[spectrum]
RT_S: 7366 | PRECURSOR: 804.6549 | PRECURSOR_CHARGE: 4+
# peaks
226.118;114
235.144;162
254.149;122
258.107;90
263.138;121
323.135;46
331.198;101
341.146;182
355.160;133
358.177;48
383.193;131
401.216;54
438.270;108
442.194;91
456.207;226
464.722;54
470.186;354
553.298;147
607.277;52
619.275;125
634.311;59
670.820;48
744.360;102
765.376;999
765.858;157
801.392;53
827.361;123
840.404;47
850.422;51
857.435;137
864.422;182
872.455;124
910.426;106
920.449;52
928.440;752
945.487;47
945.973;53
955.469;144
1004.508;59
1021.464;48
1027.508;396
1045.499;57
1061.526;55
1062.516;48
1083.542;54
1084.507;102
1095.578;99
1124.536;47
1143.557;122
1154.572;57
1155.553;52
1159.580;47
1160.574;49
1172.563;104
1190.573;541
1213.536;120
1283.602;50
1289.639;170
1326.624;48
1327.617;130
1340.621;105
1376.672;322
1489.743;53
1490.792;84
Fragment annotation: y3 +KYK 438.270; y4 +D 553.298; y6 +PD 765.376; y6^2 383.193; y7 +Y 928.440; y7^2 464.722; y8 +V 1027.508; y9 +Y 1190.573; y10 +V 1289.639; y11 +S 1376.672; y12 +L 1489.743; y16^2 945.487; b3 +DPQ 341.146; b4 +E 470.186; b7 +PIM(+15.99) 827.361; b9 +KE 1084.507; b10 +E 1213.536; b10^2 607.277; b11 +I 1326.624; b13^2 +FG 765.858; y7-H2O 910.426; y7-NH3^2 456.207; y9-H2O 1172.563; b3-H2O 323.135; b18-H2O^2 1004.508; a4 442.194; int PQ 226.118; int VY-CO 235.144; int GPV 254.149; int QE 258.107; int VY 263.138; int PQE 355.160; int PIM(+15.99) 358.177; int FGPV 401.216; int PDDKY 619.275; int PIM(+15.99)KEE 744.360
Possible peptides:
#1 DPQEPIM(+15.99)KEEIFGPVLSVYVYPDDKYK, probability 0.99
Formula: C149H223N31O46S
Calculated mass: 3214.5784 Da
Precursor error: +3.8 ppm
Intensity explained: 75%
Bond coverage: 16 of 26
Protein match: Delta-1-pyrroline-5-carboxylate dehydrogenase, mitochondrial (ALDH4A1, P30038)
Protein positions: 438-464
Measured neutral mass: 3214.590 Da

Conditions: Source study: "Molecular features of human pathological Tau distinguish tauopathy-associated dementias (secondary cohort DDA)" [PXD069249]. The sample was obtained from Homo sapiens. Sample details: material: brain tissue, Brodmann area 39; extract: sarkosyl-insoluble fraction; clinical group: corticobasal degeneration. Enzyme used for proteolysis: trypsin. The measurements used Q Exactive HF as the mass spectrometer and HCD for fragmentation.